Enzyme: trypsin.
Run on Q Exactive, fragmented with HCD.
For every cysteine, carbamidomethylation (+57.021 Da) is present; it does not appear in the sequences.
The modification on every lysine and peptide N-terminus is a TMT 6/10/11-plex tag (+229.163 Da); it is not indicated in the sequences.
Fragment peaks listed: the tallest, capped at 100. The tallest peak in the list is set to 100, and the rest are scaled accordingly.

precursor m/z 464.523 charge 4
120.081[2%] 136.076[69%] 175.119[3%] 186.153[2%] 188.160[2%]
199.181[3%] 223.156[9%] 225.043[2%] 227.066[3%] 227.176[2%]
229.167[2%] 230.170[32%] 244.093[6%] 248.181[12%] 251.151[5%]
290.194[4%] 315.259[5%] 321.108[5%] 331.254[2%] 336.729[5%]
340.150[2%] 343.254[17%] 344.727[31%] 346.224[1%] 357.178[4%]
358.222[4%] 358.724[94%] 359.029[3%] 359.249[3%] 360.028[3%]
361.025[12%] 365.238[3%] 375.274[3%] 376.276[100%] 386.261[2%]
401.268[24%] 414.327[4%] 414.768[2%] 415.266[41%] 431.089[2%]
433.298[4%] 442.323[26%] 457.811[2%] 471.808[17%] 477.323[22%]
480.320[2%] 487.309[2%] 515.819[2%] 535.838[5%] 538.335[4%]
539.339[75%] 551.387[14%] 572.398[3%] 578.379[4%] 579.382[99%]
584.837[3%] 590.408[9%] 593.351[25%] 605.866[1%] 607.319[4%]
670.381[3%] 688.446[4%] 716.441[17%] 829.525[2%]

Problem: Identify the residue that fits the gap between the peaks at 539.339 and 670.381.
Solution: Spacing 131.042 -> methionine (M), residue mass 131.040.

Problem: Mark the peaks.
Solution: 376.276 -> y1, 539.339 -> y2, 670.381 -> y3, 343.254 -> b1, 442.323 -> b2, 579.382 -> b3, 290.194 -> b3^2, 716.441 -> b4, 358.724 -> b4^2, 829.525 -> b5, 415.266 -> b5^2, 471.808 -> b6^2, 535.838 -> b7^2, 593.351 -> b8^2, 359.249 -> y1-NH3, 584.837 -> b8-NH3^2, 315.259 -> a1, 414.327 -> a2, 551.387 -> a3, 688.446 -> a4, 199.181 -> int IL-CO, 223.156 -> int HI-CO, 227.176 -> int IL, 244.093 -> int QD, 251.151 -> int HI, 357.178 -> int LQD, 136.076 -> imm. Y, 230.170 -> cleaved tag

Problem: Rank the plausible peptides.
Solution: LVHHILQDMYK
Confidence: 99%
Lower-ranked matches: n/a

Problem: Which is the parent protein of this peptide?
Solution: THUMP domain-containing protein 1 (THUMPD1, Q9NXG2), residues 140 to 150.

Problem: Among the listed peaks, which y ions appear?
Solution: y1, y2 and y3.

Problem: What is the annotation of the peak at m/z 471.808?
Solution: m/z 471.808 is assigned as b6^2, that is, the first 6 residues (LVHHIL), charge 2+.

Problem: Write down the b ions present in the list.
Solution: b1, b2, b3, b4, b5, b6, b7 and b8.